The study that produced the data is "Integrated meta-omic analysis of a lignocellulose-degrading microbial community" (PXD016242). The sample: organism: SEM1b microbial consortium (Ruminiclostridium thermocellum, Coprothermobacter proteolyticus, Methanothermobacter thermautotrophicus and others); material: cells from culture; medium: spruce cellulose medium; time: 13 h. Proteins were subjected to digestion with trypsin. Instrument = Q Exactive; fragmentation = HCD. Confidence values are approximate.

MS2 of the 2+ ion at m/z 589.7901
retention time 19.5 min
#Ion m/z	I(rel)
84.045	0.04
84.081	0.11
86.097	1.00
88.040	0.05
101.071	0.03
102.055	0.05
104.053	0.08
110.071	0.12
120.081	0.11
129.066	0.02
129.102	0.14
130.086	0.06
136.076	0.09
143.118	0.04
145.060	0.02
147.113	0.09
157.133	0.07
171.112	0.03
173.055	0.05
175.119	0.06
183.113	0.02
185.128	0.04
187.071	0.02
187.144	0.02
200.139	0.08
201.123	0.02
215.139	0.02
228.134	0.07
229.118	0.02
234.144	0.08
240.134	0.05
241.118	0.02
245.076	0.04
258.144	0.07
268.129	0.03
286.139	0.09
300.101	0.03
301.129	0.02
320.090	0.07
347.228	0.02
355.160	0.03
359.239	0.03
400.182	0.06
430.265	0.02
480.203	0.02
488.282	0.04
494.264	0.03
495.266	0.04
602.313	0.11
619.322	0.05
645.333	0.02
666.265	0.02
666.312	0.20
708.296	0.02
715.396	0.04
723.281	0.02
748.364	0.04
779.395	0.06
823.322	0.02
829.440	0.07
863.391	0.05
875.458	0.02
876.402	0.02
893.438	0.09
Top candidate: N(+0.98)GINIGDM(+15.99)ISK
Confidence in the match: 0.98
Not ruled out: none in contention
Calculated mass: 1177.5649 Da
Mass error: +0.6 ppm
Source protein: D-3-phosphoglycerate dehydrogenase (Cthe_3035, A3DJV2)
Position in protein: 341-351
Neutral mass: 1177.566 Da
Peak identities:
ion	m/z
imm(K-NH3)	84.081
imm(L/I)	86.097
a1	88.040
imm(M)	104.053
y1-H2O	129.102
y1-NH3	130.086
internal GI-CO	143.118
a2	145.060
y1	147.113
internal GI	171.112
b2	173.055
internal IS-H2O	183.113
internal IN-CO	200.139
internal IS	201.123
internal IN	228.134
y2	234.144
a3	258.144
b3-H2O	268.129
b3	286.139
internal GDM(+15.99)	320.090
y3	347.228
b4	400.182
y4-CH4SO	430.265
y4	494.264
y6-CH4SO	602.313
y6	666.312
y7-CH4SO	715.396
y7	779.395
y8-CH4SO	829.440
y8	893.438